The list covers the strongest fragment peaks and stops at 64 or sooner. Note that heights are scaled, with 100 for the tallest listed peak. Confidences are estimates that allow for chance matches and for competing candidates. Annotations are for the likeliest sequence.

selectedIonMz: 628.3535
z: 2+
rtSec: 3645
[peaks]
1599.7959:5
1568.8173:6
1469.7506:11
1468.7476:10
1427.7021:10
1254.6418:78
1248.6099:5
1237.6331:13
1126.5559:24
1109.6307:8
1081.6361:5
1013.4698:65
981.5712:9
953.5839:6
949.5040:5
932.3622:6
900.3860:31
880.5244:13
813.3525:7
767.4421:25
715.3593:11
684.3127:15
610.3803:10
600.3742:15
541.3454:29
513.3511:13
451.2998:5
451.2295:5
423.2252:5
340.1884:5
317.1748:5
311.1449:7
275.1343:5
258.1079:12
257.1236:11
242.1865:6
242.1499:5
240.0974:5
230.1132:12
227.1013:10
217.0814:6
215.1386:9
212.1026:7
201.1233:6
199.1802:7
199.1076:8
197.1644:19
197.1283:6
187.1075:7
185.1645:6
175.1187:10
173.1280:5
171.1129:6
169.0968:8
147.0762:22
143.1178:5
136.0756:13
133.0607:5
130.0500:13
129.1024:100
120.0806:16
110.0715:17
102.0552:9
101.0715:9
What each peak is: y1 +Q 147.08, y2 +Q 275.13, y6 715.36, b5 541.35, b7 +PE 767.44, b8 +L 880.52, b9 +T 981.57, b10 +Q 1109.63, y1-17 130.05, y2-18 257.12, y2-17 258.11, a5 513.35, a10 1081.64, imm. Q 101.07, imm. E 102.06
Candidate sequences:
1) RALTVPELTQQ, near certain
PTMs: none | Precursor error: -0.6 ppm | Share of listed intensity explained: 23% | Backbone bonds with an ion: 5 of 10 | Residues whose order the peaks leave open: R1-V5, P6-E7

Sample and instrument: Source species: Mus musculus. No enzymatic digestion preceded the measurement of these peptides. Spectra were acquired on Q Exactive.